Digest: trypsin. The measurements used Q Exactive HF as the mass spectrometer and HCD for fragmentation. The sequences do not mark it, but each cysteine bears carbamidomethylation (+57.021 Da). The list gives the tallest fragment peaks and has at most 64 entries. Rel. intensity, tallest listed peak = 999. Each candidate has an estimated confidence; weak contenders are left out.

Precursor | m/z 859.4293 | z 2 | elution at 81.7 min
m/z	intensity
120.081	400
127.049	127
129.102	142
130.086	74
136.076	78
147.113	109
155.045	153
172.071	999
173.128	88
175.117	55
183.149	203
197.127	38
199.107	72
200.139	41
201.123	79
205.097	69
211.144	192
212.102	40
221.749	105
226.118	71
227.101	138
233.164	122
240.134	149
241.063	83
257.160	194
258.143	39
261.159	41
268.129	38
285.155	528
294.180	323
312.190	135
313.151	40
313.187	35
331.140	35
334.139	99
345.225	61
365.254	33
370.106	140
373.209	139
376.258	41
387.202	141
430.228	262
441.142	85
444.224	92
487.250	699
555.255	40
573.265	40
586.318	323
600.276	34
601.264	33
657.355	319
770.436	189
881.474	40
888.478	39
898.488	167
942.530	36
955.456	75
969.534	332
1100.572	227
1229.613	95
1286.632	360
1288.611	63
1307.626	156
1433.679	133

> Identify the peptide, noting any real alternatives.
GNLFGEMAQLAVGGPEK
Probability correct: 0.99

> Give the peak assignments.
F immonium 120.081 | y1-H2O 129.102 | y1-NH3 130.086 | y1 147.113 | b2-NH3 155.045 | b2 172.071 | int PE-CO 199.107 | int FG 205.097 | int GGP 212.102 | int PE 227.101 | int LF-CO 233.164 | a3 257.160 | y2-H2O 258.143 | int LF 261.159 | b3-NH3 268.129 | b3 285.155 | int AQL 313.187 | int MAQ 331.140 | int FGE 334.139 | y3 373.209 | y4 430.228 | int MAQL 444.224 | y5 487.250 | y6 586.318 | b6-H2O 600.276 | b6-NH3 601.264 | y7 657.355 | y8 770.436 | y9-NH3 881.474 | y9 898.488 | y10 969.534 | y11 1100.572 | y12 1229.613 | y13 1286.632

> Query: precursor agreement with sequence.
The theoretical value, m/z 859.4325, yields a relative error of -3.8 ppm.

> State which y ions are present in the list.
y1, y3, y4, y5, y6, y7, y8, y9, y10, y11, y12 and y13.